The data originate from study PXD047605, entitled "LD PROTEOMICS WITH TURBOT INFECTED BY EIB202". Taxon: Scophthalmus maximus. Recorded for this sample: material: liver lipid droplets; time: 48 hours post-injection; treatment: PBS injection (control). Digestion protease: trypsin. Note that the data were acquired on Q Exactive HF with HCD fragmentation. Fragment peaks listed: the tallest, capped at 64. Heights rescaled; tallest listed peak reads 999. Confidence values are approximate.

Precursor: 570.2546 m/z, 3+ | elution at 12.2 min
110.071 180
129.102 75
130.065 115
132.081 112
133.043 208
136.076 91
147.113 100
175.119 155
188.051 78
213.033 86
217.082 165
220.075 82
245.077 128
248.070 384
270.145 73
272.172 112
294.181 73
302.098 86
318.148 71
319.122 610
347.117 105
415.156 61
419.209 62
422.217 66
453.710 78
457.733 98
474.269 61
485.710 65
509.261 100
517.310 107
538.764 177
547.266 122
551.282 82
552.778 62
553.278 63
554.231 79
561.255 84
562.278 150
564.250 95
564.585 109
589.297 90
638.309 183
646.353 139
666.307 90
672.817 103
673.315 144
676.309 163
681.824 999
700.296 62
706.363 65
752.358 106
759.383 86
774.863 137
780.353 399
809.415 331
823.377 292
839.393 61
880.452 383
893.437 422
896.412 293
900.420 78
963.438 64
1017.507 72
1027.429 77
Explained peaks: 175.119 [y1+ +R]; 517.310 [y4+ +TIQ]; 646.353 [y5+ +E]; 809.415 [y6+ +Y]; 880.452 [y7+ +A]; 1017.507 [y8+ +H]; 509.261 [y8++]; 552.778 [y9++ +S]; 638.309 [y11++ +GN]; 681.824 [y12++ +S]; 774.863 [y13++ +W]; 347.117 [b2+ +C[Carbamidomethyl]W]; 415.156 [b7++]; 672.817 [y12-H2O++]; 673.315 [y12-NH3++]; 133.043 [a1+]; 319.122 [a2+]; 564.250 [precursor-H2O+++]; 564.585 [precursor-NH3+++]; 110.071 [Imm-H]; 136.076 [Imm-Y]; 553.278 [y9++ 13C]
First choice: C[Carbamidomethyl]WSGNSHAYETIQR (99%)
Molecular formula: C72H105N23O24S
Precursor mass error: -0.2 ppm
Cleavages seen: 10 of 13
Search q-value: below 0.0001
Order not shown by the fragments: G4-N5, T11-Q13
Probable co-eluting peptide: LGM[Oxidation]FEQM[Oxidation]PR [z=2] - 272.172 [y2+]; 318.148 [b3+]; 419.209 [y3+]; 547.266 [y4+]; 676.309 [y5+]; 823.377 [y6+]; 1027.429 [y8+]